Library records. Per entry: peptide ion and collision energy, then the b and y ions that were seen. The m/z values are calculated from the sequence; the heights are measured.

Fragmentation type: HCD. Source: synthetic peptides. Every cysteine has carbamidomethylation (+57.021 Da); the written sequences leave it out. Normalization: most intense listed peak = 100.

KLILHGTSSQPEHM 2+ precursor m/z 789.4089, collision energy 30
150.0583 : 5 = y1
242.1863 : 9 = b2
287.1172 : 100 = y2
355.2704 : 31 = b3
416.1598 : 5 = y3
468.3544 : 33 = b4
513.2126 : 82 = y4
533.3062 : 7 = b10²⁺
555.7353 : 24 = y10²⁺
581.8326 : 3 = b11²⁺
605.4133 : 47 = b5
612.2773 : 10 = y11²⁺
646.3539 : 10 = b12²⁺
662.4348 : 6 = b6
668.8193 : 23 = y12²⁺
714.8834 : 46 = b13²⁺
725.3614 : 15 = y13²⁺
728.3032 : 5 = y6
763.4825 : 9 = b7
815.3352 : 10 = y7
850.5145 : 5 = b8
916.3829 : 11 = y8
973.4044 : 68 = y9
1065.6051 : 48 = b10
1110.4633 : 54 = y10
1223.5474 : 27 = y11
1291.7004 : 33 = b12
1336.6315 : 6 = y12

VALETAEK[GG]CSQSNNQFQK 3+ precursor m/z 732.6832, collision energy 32
147.1128 : 22 = y1
171.1128 : 100 = b2
275.1714 : 24 = y2
284.1969 : 23 = b3
413.2395 : 7 = b4
422.2398 : 44 = y3
550.2984 : 14 = y4
585.3243 : 3 = b6
664.3413 : 30 = y5
714.3668 : 5 = b7
741.8413 : 29 = y11²⁺
778.3842 : 33 = y6
806.3626 : 14 = y12²⁺
841.8812 : 13 = y13²⁺
865.4163 : 79 = y7
892.4050 : 36 = y14²⁺
956.9263 : 17 = y15²⁺
993.4749 : 22 = y8
1013.4684 : 10 = y16²⁺
1048.9869 : 7 = y17²⁺
1080.5068 : 60 = y9
1240.5375 : 67 = y10
1482.6754 : 14 = y11
1611.7180 : 5 = y12
1682.7551 : 2 = y13

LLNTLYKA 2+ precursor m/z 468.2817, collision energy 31
218.1499 : 54 = y2
227.1754 : 44 = b2
341.2183 : 6 = b3
381.2133 : 51 = y3
442.2660 : 10 = b4
494.2973 : 19 = y4
595.3450 : 24 = y5
709.3879 : 100 = y6
822.4720 : 36 = y7

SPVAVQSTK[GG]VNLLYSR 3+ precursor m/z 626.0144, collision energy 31
175.1190 : 12 = y1
185.0921 : 39 = b2
262.1510 : 17 = y2
284.1605 : 35 = b3
355.1976 : 42 = b4
425.2143 : 57 = y3
454.2660 : 28 = b5
506.7747 : 2 = b9²⁺
538.2984 : 76 = y4
553.8195 : 8 = y8²⁺
556.3090 : 1 = b10²⁺
582.3246 : 17 = b6
604.3433 : 9 = y9²⁺
613.3304 : 6 = b11²⁺
647.8593 : 10 = y10²⁺
651.3824 : 40 = y5
669.3566 : 7 = b7
669.8724 : 3 = b12²⁺
711.8886 : 9 = y11²⁺
761.4229 : 12 = y12²⁺
765.4254 : 100 = y6
770.4043 : 5 = b8
796.9414 : 16 = y13²⁺
846.4756 : 10 = y14²⁺
864.4938 : 53 = y7
1012.5422 : 3 = b9
1106.6317 : 9 = y8
1111.6106 : 2 = b10
1207.6793 : 5 = y9
1294.7114 : 14 = y10
1422.7699 : 2 = y11

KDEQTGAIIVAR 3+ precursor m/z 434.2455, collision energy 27
173.1159 : 1 = y3²⁺
175.1190 : 10 = y1
229.6579 : 9 = y4²⁺
244.1292 : 2 = b2
246.1561 : 16 = y2
286.2000 : 4 = y5²⁺
301.6426 : 3 = b5²⁺
330.1534 : 4 = b6²⁺
345.2245 : 74 = y3
365.6719 : 3 = b7²⁺
458.3085 : 100 = y4
501.2303 : 4 = b4
571.3926 : 26 = y5
602.2780 : 2 = b5
642.4297 : 8 = y6
659.2995 : 16 = b6
699.4512 : 6 = y7
730.3366 : 47 = b7
843.4207 : 19 = b8
956.5048 : 2 = b9

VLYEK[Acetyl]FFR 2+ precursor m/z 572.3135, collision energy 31
175.1190 : 5 = y1
213.1598 : 21 = b2
320.1843 : 1 = y4²⁺
322.1874 : 6 = y2
376.2231 : 1 = b3
466.2372 : 14 = y6²⁺
469.2558 : 11 = y3
522.7793 : 2 = y7²⁺
639.3613 : 27 = y4
768.4039 : 34 = y5
931.4672 : 100 = y6
1044.5513 : 13 = y7

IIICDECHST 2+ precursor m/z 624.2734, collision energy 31
120.0655 : 2 = y1
227.1754 : 89 = b2
340.2595 : 3 = b3
344.1565 : 28 = y3
454.6473 : 12 = y7²⁺
504.1871 : 18 = y4
511.1893 : 13 = y8²⁺
633.2297 : 16 = y5
748.2567 : 39 = y6
908.2873 : 87 = y7
1021.3713 : 100 = y8
1134.4554 : 11 = y9

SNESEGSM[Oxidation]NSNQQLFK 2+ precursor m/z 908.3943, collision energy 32
147.1128 : 42 = y1
202.0822 : 100 = b2
294.1812 : 85 = y2
331.1248 : 53 = b3
407.2653 : 46 = y3
418.1569 : 13 = b4
535.3239 : 33 = y4
547.1995 : 8 = b5
563.2715 : 2 = y9²⁺
604.2209 : 7 = b6
606.7875 : 1 = y10²⁺
663.3824 : 20 = y5
691.2529 : 4 = b7
699.8195 : 1 = y12²⁺
777.4254 : 35 = y6
838.2883 : 2 = b8
864.4574 : 44 = y7
952.3312 : 2 = b9
978.5003 : 55 = y8
1125.5358 : 21 = y9
1212.5677 : 21 = y10
1269.5892 : 68 = y11
1281.4648 : 1 = b12
1398.6318 : 18 = y12
1485.6638 : 20 = y13